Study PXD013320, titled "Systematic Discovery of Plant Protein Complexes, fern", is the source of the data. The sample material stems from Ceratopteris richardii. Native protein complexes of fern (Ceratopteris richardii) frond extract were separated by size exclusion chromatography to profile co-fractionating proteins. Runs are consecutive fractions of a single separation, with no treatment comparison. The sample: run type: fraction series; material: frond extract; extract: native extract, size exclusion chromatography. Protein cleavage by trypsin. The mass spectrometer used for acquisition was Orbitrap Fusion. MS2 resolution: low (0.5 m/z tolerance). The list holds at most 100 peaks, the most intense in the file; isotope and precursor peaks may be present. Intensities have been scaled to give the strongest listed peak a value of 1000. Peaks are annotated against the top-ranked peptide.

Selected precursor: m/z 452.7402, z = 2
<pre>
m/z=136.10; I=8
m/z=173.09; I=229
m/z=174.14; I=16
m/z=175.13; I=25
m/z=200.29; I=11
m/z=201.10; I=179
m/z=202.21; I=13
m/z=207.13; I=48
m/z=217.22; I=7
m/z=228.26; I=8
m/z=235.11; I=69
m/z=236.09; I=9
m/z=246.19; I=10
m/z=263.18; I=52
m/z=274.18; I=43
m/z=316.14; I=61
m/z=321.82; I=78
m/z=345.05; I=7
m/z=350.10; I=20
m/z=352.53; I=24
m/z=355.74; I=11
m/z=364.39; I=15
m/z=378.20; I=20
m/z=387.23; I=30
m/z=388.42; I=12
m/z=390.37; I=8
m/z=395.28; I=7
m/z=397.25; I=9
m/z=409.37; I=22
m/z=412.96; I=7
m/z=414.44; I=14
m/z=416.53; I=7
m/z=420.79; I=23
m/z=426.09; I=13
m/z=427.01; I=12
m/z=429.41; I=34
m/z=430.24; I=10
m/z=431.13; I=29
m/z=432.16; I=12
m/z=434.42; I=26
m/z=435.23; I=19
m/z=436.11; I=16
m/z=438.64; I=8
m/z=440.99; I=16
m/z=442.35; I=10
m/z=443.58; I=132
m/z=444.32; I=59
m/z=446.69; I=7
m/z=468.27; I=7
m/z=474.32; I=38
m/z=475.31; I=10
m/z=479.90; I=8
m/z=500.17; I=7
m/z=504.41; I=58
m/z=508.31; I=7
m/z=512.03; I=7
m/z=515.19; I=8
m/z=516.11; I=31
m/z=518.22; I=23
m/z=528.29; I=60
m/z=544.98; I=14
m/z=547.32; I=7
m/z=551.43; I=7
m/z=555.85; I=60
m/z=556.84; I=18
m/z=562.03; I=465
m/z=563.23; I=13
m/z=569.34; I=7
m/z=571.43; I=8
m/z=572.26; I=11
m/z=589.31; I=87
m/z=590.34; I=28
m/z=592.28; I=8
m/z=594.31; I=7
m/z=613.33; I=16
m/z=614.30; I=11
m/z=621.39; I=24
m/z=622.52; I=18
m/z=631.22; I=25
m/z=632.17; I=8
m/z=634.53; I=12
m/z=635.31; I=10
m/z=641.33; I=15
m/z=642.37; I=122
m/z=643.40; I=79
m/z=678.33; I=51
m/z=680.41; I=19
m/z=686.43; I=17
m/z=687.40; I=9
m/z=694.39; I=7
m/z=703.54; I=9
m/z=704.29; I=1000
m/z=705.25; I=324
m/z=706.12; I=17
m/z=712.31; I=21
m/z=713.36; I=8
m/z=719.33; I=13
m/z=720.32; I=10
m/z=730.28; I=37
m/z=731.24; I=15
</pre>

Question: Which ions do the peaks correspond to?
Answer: 175.13 = y1 | 274.18 = y2 | 387.23 = y3 | 474.32 = y4 | 589.31 = y5 | 704.29 = y6 | 201.10 = b2 | 316.14 = b3 | 431.13 = b4 | 518.22 = b5 | 631.22 = b6 | 730.28 = b7 | 712.31 = b7-H2O | 173.09 = a2 | 443.58 = precursor-H2O^2 | 475.31 = y4 iso1 | 590.34 = y5 iso1 | 632.17 = b6 iso1 | 705.25 = y6 iso1 | 713.36 = b7-H2O iso1 | 731.24 = b7 iso1

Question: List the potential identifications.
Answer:
1. SLDDSLVR, almost certain

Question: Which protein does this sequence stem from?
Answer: Acetyl-coenzyme A synthetase (KP509_20G073600, A0A8T2SH27), residues 75 to 82.

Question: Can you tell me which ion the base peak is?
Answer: m/z 704.29, ion y6, the last 6 residues (DDSLVR), charge 1+.